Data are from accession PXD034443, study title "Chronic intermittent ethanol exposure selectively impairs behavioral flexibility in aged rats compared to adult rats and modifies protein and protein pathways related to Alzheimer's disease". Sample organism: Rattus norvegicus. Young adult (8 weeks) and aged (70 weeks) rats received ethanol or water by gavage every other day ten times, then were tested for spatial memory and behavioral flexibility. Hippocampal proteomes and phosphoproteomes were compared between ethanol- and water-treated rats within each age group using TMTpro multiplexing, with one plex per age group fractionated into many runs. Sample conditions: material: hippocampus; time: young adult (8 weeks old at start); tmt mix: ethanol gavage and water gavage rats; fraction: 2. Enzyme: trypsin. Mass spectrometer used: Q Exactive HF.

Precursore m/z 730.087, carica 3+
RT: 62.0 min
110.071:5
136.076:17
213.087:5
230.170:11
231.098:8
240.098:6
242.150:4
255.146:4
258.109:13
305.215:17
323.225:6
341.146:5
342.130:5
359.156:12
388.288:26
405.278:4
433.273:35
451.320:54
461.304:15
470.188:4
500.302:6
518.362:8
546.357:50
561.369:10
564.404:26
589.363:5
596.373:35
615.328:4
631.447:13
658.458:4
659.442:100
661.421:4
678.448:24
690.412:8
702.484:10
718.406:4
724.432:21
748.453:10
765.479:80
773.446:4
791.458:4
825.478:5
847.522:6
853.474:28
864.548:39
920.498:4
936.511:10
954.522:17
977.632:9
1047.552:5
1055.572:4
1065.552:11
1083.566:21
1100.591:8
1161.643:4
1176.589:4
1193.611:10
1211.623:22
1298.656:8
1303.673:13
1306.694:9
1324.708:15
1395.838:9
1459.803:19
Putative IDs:
- YK(tmtpro)QETEQLVSNLK(tmtpro), probability 99%
Monoisotopic mass: 2187.2396 Da | Intensity explained: 59% | Bonds covered: 11 of 12 | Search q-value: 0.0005 | Protein match: Unconventional myosin-Va (Myo5a, Q9QYF3) | Position in protein: 1016-1028 | Organism: Rattus norvegicus | Order not shown by the fragments: Y1-K2
Fragment annotation:
110.071:5 "?"
136.076:17 "Imm-Y"
213.087:5 "internal ET-H2O"
230.170:11 "?"
231.098:8 "internal ET"
240.098:6 "internal QE-H2O"
242.150:4 "internal QL"
255.146:4 "?"
258.109:13 "internal QE"
305.215:17 "intact tag"
323.225:6 "?"
341.146:5 "internal QET-H2O"
342.130:5 "?"
359.156:12 "internal QET"
388.288:26 "?"
405.278:4 "?"
433.273:35 "?"
451.320:54 "y1"
461.304:15 "?"
470.188:4 "?"
500.302:6 "?"
518.362:8 "?"
546.357:50 "?"
561.369:10 "internal K(tmtpro)Q"
564.404:26 "y2"
589.363:5 "?"
596.373:35 "b2"
615.328:4 "?"
631.447:13 "?"
658.458:4 "?"
659.442:100 "?"
661.421:4 "y3-NH3"
678.448:24 "y3"
690.412:8 "internal K(tmtpro)QE"
702.484:10 "?"
718.406:4 "?"
724.432:21 "b3"
748.453:10 "y4-NH3"
765.479:80 "y4"
773.446:4 "?"
791.458:4 "internal K(tmtpro)QET"
825.478:5 "a4"
847.522:6 "y5-NH3"
853.474:28 "b4"
864.548:39 "y5"
920.498:4 "?"
936.511:10 "b5-H2O"
954.522:17 "b5"
977.632:9 "y6"
1047.552:5 "?"
1055.572:4 "a6"
1065.552:11 "b6-H2O"
1083.566:21 "b6"
1100.591:8 "?"
1161.643:4 "?"
1176.589:4 "?"
1193.611:10 "b7-H2O"
1211.623:22 "b7"
1298.656:8 "?"
1303.673:13 "?"
1306.694:9 "b8-H2O"
1324.708:15 "b8"
1395.838:9 "?"
1459.803:19 "?"